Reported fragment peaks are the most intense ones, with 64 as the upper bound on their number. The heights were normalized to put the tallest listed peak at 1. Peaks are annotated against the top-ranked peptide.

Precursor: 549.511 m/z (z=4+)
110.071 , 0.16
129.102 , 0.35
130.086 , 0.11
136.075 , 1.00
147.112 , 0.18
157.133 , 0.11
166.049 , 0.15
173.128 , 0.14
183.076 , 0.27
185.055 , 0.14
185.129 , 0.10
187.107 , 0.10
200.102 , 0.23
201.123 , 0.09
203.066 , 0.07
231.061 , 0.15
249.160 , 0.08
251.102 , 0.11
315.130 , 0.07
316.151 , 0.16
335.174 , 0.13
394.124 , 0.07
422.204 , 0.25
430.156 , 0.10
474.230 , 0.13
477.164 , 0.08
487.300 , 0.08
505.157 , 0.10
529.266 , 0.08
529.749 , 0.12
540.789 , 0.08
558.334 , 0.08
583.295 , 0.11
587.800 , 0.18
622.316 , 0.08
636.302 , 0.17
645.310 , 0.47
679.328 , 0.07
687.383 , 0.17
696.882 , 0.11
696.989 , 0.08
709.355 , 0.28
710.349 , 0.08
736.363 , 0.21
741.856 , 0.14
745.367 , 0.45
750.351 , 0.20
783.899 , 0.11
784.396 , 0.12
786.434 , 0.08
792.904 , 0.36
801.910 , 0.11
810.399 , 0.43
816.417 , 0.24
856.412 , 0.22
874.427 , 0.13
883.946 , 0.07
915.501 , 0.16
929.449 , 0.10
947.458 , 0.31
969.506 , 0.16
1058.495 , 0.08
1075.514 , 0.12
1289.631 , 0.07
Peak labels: {"Imm-Y": 136.075, "y12^2+": 645.310, "y14^2+": 745.367, "y8": 810.399, "y15-18^2+": 792.904, "y1-18": 129.102, "y9": 947.458, "y7": 709.355, "b2-17": 183.076, "y4": 422.204, "b2": 200.102, "y14-18^2+": 736.363, "y11^2+": 587.800, "y1": 147.112, "y12-18^2+": 636.302, "Imm-H": 110.071, "int. SLD": 316.151, "int. DD": 231.061, "int. IS-28": 173.128, "y9^2+": 474.230, "y16-18^2+": 874.427, "y3": 335.174, "y10-17^2+": 529.749, "y10": 1075.514, "y15^2+": 801.910, "y1-17": 130.086, "b4": 430.156, "y9-18": 929.449, "int. IS": 201.123, "y6": 622.316, "y10-17": 1058.495, "int. DDY": 394.124, "b3": 315.130, "int. DD-28": 203.066}
Best match: AQDDYISLDVQHTSSISGMK (high)
Modifications: none
Explained intensity: 68%
Cleavages seen: 15 of 19
Organism: Homo sapiens
Order not fixed by the main ion series: A1-Q2, S7-L8, S15-I16, G18-M19

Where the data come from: The sample was taken from Homo sapiens. Peptides were generated by digestion with trypsin. Precursors were fragmented using HCD.